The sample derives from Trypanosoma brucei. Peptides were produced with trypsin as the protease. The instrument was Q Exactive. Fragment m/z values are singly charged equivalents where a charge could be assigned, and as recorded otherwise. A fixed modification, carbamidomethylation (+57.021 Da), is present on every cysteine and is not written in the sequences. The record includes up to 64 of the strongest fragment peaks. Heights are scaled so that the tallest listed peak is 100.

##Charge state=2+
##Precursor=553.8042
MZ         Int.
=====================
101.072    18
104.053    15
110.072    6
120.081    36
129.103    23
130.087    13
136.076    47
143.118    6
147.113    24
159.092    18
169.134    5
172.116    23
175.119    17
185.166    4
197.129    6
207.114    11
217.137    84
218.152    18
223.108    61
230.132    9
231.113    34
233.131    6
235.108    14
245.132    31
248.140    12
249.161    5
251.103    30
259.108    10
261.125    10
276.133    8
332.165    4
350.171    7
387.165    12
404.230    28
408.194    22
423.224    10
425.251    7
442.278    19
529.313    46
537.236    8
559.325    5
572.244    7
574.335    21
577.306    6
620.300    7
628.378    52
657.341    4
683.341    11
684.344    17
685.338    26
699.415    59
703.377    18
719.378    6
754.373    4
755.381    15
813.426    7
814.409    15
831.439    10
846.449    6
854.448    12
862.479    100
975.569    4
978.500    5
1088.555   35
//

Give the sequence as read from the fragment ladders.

Precursor m/z 553.8042, charge 2+, neutral mass 1105.594 Da.

y series, C-terminal end first, starting from the mass of water plus a proton (19.018):
y1 175.119: +156.101 = R
y ion 442.278: +267.159 = an unassigned stretch
y ion 529.313: +87.035 = S
y ion 628.378: +99.065 = V
y ion 699.415: +71.037 = A
y ion 862.479: +163.064 = Y
y ion 975.569: +113.090 = L/I
Going from the last y ion to the whole peptide (MH+): 131.03 = M

b series, N-terminal residue first, counted from a proton (1.007):
b2 245.132: +244.125 = a gap that may be F + P, or L/I + M (this step gives no order)
b3 408.194: +163.062 = Y

Partial sequence: MLYAVS(267.159 Da)R. Read L as L or I.

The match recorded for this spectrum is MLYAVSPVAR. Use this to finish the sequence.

- PVA: calculated 267.158, observed 267.159
The whole peptide comes to 1105.595 Da, against 1105.594 measured.

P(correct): 0.99
Peak identities: 862.479 = y8; 217.137 = a2; 699.415 = y7; 628.378 = y6; 136.076 = Imm-Y; 529.313 = y5; 245.132 = b2; 408.194 = b3; 442.278 = y4; 175.119 = y1; 104.053 = Imm-M; 235.108 = internal-YA; 207.114 = internal-YA-CO; 425.251 = y4-NH3; 197.129 = internal-PV; 169.134 = internal-PV-CO; 975.569 = y9